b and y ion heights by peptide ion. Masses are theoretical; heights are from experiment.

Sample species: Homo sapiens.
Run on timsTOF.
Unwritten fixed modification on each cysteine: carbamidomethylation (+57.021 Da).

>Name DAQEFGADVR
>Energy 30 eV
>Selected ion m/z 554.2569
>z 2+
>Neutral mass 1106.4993
Mass|int|Ion
274.187|19|y2+
315.130|10|b3+
389.214|9|y3+
444.173|12|b4+
460.251|9|y4+
517.273|38|y5+
591.241|13|b5+
648.262|9|b6+
664.341|43|y6+
793.384|100|y7+
921.442|17|y8+
933.395|12|b9+
$$$$

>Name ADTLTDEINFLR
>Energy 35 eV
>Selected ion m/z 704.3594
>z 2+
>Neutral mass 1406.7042
Mass|int|Ion
288.119|28|b3+
288.203|6|y2+
401.203|17|b4+
435.271|14|y3+
502.251|11|b5+
549.314|50|y4+
617.278|9|b6+
662.398|21|y5+
746.320|7|b7+
791.441|45|y6+
859.404|5|b8+
906.468|85|y7+
1007.516|100|y8+
1120.516|4|b10+
1120.600|14|y9+
1221.647|5|y10+
1336.674|6|y11+
$$$$

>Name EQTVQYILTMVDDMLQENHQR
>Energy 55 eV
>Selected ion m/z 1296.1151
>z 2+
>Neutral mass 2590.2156
Mass|int|Ion
554.279|100|y4+
683.322|52|y5+
749.346|55|b6+
862.430|52|b7+
924.465|90|y7+
1170.532|52|y9+
$$$$

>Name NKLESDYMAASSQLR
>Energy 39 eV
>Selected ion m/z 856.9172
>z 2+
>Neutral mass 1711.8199
Mass|int|Ion
356.229|69|b3+
485.272|54|b4+
503.294|98|y4+
590.326|59|y5+
661.363|69|y6+
687.331|100|b6+
981.435|41|b8+
1026.504|43|y9+
1141.531|76|y10+
1228.563|40|y11+
1357.605|62|y12+
$$$$

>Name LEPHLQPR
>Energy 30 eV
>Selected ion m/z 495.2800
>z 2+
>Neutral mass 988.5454
Mass|int|Ion
272.172|45|y2+
400.230|32|y3+
477.246|41|b4+
513.314|68|y4+
590.330|23|b5+
650.373|27|y5+
718.388|20|b6+
747.426|100|y6+
876.469|25|y7+
$$$$

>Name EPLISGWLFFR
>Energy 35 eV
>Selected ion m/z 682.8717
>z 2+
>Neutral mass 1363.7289
Mass|int|Ion
322.187|30|y2+
340.187|26|b3+
453.271|51|b4+
469.256|46|y3+
540.303|29|b5+
582.340|21|y4+
768.419|12|y5+
783.404|10|b7+
825.441|17|y6+
912.473|100|y7+
1025.557|28|y8+
1138.641|20|y9+
$$$$

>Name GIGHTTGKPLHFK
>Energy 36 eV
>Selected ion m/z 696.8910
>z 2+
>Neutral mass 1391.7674
Mass|int|Ion
294.181|70|y2+
365.193|100|b4+
431.240|94|y3+
544.324|77|y4+
641.377|89|y5+
752.405|59|b8+
849.458|60|b9+
927.541|62|y8+
1028.589|41|y9+
1099.601|38|b11+
1222.669|44|y11+
$$$$

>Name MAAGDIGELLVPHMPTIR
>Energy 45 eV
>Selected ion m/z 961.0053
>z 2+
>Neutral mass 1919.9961
Mass|int|Ion
274.122|27|b3+
331.143|10|b4+
446.170|19|b5+
486.303|29|y4+
559.254|26|b6+
617.344|19|y5+
745.319|18|b8+
754.403|16|y6+
851.456|100|y7+
858.403|25|b9+
950.524|46|y8+
971.487|20|b10+
1063.608|8|y9+
1070.555|11|b11+
1176.692|10|y10+
1304.667|7|b13+
1305.735|23|y11+
1362.756|11|y12+
1435.707|11|b14+
1475.840|14|y13+
$$$$

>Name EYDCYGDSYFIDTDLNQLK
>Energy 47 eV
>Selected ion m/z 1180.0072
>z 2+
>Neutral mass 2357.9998
Mass|int|Ion
260.197|80|y2+
388.255|100|y3+
568.171|42|b4+
615.382|42|y5+
730.409|24|y6+
831.457|44|y7+
903.283|31|b7+
946.484|50|y8+
1059.568|35|y9+
1153.378|28|b9+
1206.636|83|y10+
1300.446|61|b10+
1413.530|19|b11+
1456.732|39|y12+
$$$$

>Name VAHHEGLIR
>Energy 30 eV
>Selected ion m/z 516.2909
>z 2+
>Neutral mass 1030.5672
Mass|int|Ion
308.172|14|b3+
445.231|37|b4+
458.309|80|y4+
574.273|18|b5+
587.351|67|y5+
631.295|12|b6+
724.410|100|y6+
744.379|14|b7+
857.463|28|b8+
861.469|12|y7+
932.506|22|y8+
$$$$

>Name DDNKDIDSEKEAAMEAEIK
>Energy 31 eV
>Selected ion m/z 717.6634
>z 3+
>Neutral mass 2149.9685
Mass|int|Ion
231.061|69|b2+
345.104|42|b3+
460.277|32|y4+
473.199|72|b4+
496.242|90|y9++
560.289|94|y10++
588.226|47|b5+
589.319|40|y5+
645.278|49|b11++
668.327|76|y12++
680.797|81|b12++
701.310|36|b6+
720.360|51|y6+
725.840|100|y13++
781.836|51|b14++
782.382|39|y14++
791.397|68|y7+
816.337|63|b7+
839.896|38|y15++
846.357|64|b15++
862.434|60|y8+
881.875|89|b16++
903.943|58|y16++
946.397|38|b17++
991.477|52|y9+
1002.939|58|b18++
1032.412|43|b9+
$$$$

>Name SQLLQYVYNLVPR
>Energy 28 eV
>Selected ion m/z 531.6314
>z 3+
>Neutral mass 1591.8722
Mass|int|Ion
272.172|49|y2+
371.240|62|y3+
484.324|38|y4+
570.325|48|b5+
598.367|100|y5+
733.388|25|b6+
761.430|16|y6+
860.499|45|y7+
1151.621|34|y9+
$$$$

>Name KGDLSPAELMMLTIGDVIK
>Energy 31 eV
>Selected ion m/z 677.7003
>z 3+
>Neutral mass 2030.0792
Mass|int|Ion
373.226|87|y7++
414.235|71|b4+
456.245|88|b9++
474.292|78|y4+
501.267|29|b5+
531.314|61|y5+
587.286|67|b11++
598.320|42|b6+
643.828|74|b12++
644.398|71|y6+
669.357|30|b7+
745.445|69|y7+
765.917|68|y14++
798.399|100|b8+
858.529|59|y8+
911.483|33|b9+
989.570|32|y9+
1042.524|70|b10+
1120.610|85|y10+
1173.564|41|b11+
1233.695|28|y11+
1286.648|27|b12+
$$$$

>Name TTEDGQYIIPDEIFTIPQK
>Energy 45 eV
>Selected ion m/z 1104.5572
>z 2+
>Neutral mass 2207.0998
Mass|int|Ion
372.224|100|y3+
485.308|42|y4+
586.356|28|y5+
632.252|31|b6+
733.424|50|y6+
795.316|44|b7+
846.508|31|y7+
908.400|76|b8+
1021.484|26|b9+
1187.631|56|y10+
1300.715|28|y11+
1362.606|35|b12+
1475.690|37|b13+
$$$$